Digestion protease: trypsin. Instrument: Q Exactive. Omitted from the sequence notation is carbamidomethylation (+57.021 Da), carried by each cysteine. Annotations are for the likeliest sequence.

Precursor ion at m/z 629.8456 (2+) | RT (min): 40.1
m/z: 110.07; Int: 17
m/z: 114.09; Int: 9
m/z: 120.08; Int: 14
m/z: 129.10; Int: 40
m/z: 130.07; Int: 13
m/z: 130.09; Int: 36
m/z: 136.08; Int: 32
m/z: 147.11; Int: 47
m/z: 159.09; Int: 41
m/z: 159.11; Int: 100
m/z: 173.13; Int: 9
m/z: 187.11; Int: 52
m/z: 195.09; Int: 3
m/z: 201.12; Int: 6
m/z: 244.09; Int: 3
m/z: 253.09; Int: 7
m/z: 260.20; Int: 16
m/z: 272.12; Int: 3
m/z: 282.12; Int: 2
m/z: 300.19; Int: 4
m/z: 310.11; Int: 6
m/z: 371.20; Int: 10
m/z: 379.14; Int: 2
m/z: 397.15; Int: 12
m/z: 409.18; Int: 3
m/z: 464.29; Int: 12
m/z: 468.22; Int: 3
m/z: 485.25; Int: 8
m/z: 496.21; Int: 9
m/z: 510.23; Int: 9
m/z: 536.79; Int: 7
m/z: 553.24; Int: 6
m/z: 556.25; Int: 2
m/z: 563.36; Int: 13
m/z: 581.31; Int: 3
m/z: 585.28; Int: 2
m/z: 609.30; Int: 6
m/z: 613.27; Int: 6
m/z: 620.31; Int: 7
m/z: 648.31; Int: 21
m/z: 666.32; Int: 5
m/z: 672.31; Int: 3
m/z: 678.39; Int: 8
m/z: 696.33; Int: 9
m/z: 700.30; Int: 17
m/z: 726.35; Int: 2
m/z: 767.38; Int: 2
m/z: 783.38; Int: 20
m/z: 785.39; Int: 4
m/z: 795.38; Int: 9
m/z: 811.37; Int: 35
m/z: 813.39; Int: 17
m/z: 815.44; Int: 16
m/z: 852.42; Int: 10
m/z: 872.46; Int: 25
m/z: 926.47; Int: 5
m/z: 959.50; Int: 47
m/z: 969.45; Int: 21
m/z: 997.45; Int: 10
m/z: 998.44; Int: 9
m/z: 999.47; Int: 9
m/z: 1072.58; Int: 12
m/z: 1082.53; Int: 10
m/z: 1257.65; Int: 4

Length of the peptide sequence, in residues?
12 residues.

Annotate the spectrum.
y_1+ +K at 147.11, y_2+ +I at 260.20, y_4+ +GF at 464.29, y_5+ +V at 563.36, y_6+ +D at 678.39, y_7+ +H at 815.44, y_8+ +G at 872.46, y_9+ +S at 959.50, y_10+ +L at 1072.58, y_10++ at 536.79, b_2+ +SV at 187.11, b_3+ +L at 300.19, b_6+ +SGH at 581.31, b_7+ +D at 696.33, b_9+ +VG at 852.42, b_10+ +F at 999.47, y_1-H2O+ at 129.10, y_1-NH3+ at 130.09, a_2+ at 159.11, int(LS-CO) at 173.13, int(GH) at 195.09, int(LS) at 201.12, int(HD) at 253.09, int(DVG) at 272.12, int(SGH) at 282.12, int(GHD) at 310.11, int(SGHD) at 397.15, int(GHDV) at 409.18, imm H at 110.07, imm F at 120.08

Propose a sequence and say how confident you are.
SVLSGHDVGFIK (0.99)

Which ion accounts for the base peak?
The ion observed at m/z 159.11 is a_2+. It represents the first 2 residues (SV), charge 1+, minus CO.

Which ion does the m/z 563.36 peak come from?
m/z 563.36 = y_5+; the last 5 residues (VGFIK), charge 1+.

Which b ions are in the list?
b2, b3, b6, b7, b9 and b10.

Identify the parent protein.
Dihydrolipoyl dehydrogenase (lpdA, S5ZZX2, Treponema pedis), residues 371 to 382.